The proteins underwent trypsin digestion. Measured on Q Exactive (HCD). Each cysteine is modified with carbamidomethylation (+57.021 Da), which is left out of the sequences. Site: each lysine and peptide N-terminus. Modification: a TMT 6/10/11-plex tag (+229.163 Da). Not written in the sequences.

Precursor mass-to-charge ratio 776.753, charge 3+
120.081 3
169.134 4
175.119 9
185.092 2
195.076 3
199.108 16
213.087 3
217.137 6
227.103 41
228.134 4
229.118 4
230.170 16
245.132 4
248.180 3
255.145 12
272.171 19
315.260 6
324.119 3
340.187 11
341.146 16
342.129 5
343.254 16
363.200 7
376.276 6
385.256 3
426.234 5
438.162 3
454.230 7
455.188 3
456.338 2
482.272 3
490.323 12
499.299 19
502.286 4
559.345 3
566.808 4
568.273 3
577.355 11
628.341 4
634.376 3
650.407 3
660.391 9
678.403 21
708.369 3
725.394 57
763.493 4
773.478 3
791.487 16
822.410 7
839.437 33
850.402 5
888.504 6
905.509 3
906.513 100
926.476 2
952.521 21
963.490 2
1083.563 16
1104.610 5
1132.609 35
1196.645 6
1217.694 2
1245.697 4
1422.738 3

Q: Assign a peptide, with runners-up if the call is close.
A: LFSTLDPELMLNPENLPR - 0.99

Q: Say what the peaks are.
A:
ion	m/z
immonium F	120.081
y(1)	175.119
int. DP-CO	185.092
int. PE-CO	199.108
int. DP	213.087
int. LM-CO	217.137
int. PE	227.103
int. LN	228.134
int. LD	229.118
intact tag	230.170
int. LM	245.132
y(2)-NH3	255.145
y(2)	272.171
a(1)	315.260
int. DPE-H2O	324.119
int. PEL	340.187
int. NPE	341.146
int. DPE	342.129
b(1)	343.254
y(6)++	363.200
y(3)	385.256
int. LNPE	454.230
int. NPEN	455.188
y(4)-NH3	482.272
b(2)	490.323
y(4)	499.299
b(3)-H2O	559.345
b(3)	577.355
y(5)	628.341
a(4)	650.407
b(4)-H2O	660.391
b(4)	678.403
y(6)-NH3	708.369
y(6)	725.394
a(5)	763.493
b(5)-H2O	773.478
b(5)	791.487
y(7)-NH3	822.410
y(7)	839.437
b(6)-H2O	888.504
b(6)	906.513
y(8)	952.521
y(9)	1083.563
a(8)	1104.610
b(8)	1132.609
y(10)	1196.645
a(9)	1217.694
b(9)	1245.697
y(12)	1422.738

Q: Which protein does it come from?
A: Golgin subfamily A member 3 (GOLGA3, Q08378), residues 183 to 200.

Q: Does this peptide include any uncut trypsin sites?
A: No, none.

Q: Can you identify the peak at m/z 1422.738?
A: The ion at m/z 1422.738 is y(12), corresponding to the last 12 residues (PELMLNPENLPR), charge 1+.